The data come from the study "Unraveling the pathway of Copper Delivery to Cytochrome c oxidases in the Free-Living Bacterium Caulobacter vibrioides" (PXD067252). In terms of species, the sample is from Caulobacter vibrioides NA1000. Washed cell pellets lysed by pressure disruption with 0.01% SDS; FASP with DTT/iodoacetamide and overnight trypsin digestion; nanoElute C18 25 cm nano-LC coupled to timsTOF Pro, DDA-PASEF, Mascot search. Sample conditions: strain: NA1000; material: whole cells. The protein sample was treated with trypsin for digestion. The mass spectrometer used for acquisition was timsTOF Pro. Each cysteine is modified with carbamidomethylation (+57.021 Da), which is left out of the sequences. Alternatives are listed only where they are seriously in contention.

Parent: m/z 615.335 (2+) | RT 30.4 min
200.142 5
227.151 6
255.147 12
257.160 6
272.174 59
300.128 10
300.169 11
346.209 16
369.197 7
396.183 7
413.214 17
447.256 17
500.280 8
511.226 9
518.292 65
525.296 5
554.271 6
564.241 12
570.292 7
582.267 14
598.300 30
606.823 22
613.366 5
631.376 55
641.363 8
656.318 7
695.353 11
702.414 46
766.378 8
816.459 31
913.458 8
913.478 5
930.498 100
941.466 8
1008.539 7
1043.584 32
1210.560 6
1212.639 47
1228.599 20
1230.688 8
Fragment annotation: [(257.160, "y2-H2O"), (272.174, "a2"), (300.128, "internal NNA"), (300.169, "b2"), (346.209, "y3"), (413.214, "internal LNNA"), (447.256, "y4"), (500.280, "y5-H2O"), (511.226, "b4-NH3"), (518.292, "y5"), (582.267, "b5-NH3"), (606.823, "p-NH3 2+"), (613.366, "y6-H2O"), (631.376, "y6"), (695.353, "b6-NH3"), (702.414, "y7"), (766.378, "b7-NH3"), (816.459, "y8"), (913.478, "y9-NH3"), (930.498, "y9"), (1043.584, "y10")]
Peptide call: WLNNAIATAQK [0.99]
Monoisotopic mass: 1228.6564 Da
Order taken from the database: A9-K11